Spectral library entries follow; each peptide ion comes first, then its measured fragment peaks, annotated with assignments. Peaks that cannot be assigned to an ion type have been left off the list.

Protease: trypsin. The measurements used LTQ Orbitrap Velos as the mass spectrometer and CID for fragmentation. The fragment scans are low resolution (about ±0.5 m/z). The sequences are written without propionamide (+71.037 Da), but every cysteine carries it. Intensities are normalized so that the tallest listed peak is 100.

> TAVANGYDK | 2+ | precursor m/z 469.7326
<pre>
766.5=100.0 [y(7)+]
667.4=65.4 [y(6)+]
767.4=25.9 [y(7)+ isotope]
383.8=22.2 [y(7)++]
173.0=20.2 [b(2)+]
460.9=16.9 [parent-H2O++]
596.4=16.3 [y(5)+]
272.1=14.1 [b(3)+]
668.4=13.1 [y(6)+ isotope]
145.0=8.1 [a(2)+]
343.2=5.8 [b(4)+]
482.3=4.1 [y(4)+]
457.1=3.3 [b(5)+]
597.4=3.1 [y(5)+ isotope]
425.1=2.9 [y(3)+]
837.6=2.7 [y(8)+]
792.5=2.5 [b(8)+]
440.3=2.1 [b(5)-NH3+]
262.1=1.9 [y(2)+]
</pre>
Confidence: 99%

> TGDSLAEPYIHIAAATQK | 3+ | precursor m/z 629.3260
<pre>
707.1=100.0 [y(13)++]
607.0=44.3 [y(11)++]
662.6=25.3 [y(12)-H2O++]
807.2=23.8 [y(15)++]
763.7=23.4 [y(14)++]
671.6=17.2 [y(12)++]
864.7=16.0 [y(16)++]
456.2=10.0 [b(5)-H2O+]
474.2=8.8 [b(5)+]
527.2=6.0 [b(6)-H2O+]
545.3=4.0 [b(6)+]
656.3=3.9 [b(7)-H2O+]
589.4=3.6 [y(6)+]
674.4=3.2 [b(7)+]
274.0=2.9 [b(3)+]
361.1=2.8 [b(4)+]
892.9=2.4 [y(17)++]
518.4=2.0 [y(5)+]
</pre>
Confidence: 99%

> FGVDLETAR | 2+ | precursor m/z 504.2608
<pre>
704.4=100.0 [y(6)+]
476.3=52.8 [y(4)+]
495.3=50.3 [parent-H2O++]
589.3=39.2 [y(5)+]
803.4=28.4 [y(7)+]
419.1=23.2 [b(4)+]
860.5=19.2 [y(8)+]
347.2=15.1 [y(3)+]
205.0=14.9 [b(2)+]
705.4=13.9 [y(6)+ isotope]
532.3=12.6 [b(5)+]
402.3=12.3 [y(7)++]
304.1=11.0 [b(3)+]
661.2=7.8 [b(6)+]
804.4=6.1 [y(7)+ isotope]
477.3=5.7 [y(4)+ isotope]
590.4=5.5 [y(5)+ isotope]
861.5=4.4 [y(8)+ isotope]
177.0=4.1 [a(2)+]
401.2=3.5 [b(4)-H2O+]
</pre>
Confidence: 99%